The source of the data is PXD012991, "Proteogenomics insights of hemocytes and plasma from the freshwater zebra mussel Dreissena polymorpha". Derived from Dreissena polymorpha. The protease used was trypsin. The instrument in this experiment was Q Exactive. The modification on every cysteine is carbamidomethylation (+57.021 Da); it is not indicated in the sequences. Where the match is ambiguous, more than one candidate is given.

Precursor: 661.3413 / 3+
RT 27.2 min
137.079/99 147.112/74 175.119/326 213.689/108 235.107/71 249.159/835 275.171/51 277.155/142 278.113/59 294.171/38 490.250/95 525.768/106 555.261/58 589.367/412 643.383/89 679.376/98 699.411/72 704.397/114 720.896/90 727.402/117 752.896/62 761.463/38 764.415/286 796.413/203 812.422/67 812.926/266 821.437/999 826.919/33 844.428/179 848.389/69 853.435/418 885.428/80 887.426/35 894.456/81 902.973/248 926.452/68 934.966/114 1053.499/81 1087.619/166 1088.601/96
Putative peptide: LYNSM[Oxidation]NRPGTKDSTLIR
Conf.: 99%
Modified residues: oxidation on M5
Formula: C83H140N26O28S
Calculated monoisotopic mass: 1981.0051 Da
Precursor mass error: -1.5 ppm
Explained intensity: 73%
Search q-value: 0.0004
From protein: Annexin (DPMN_098065, A0A9D4R6A9)
Residues: 264-280
Protein's organism: Dreissena polymorpha
Residues whose order the peaks leave open: N6-R7, P8-K11, S13-I16
Fragment ions: 175.119 -> y1+, 589.367 -> y5+, 704.397 -> y6+, 1087.619 -> y10+, 679.376 -> y12++, 752.896 -> y13++, 796.413 -> y14++, 853.435 -> y15++, 934.966 -> y16++, 277.155 -> b2+, 720.896 -> y13-CH4SO++, 764.415 -> y14-CH4SO++, 821.437 -> y15-CH4SO++, 844.428 -> y15-H2O++, 902.973 -> y16-CH4SO++, 926.452 -> y16-NH3++, 249.159 -> a2+, 278.113 -> int. YN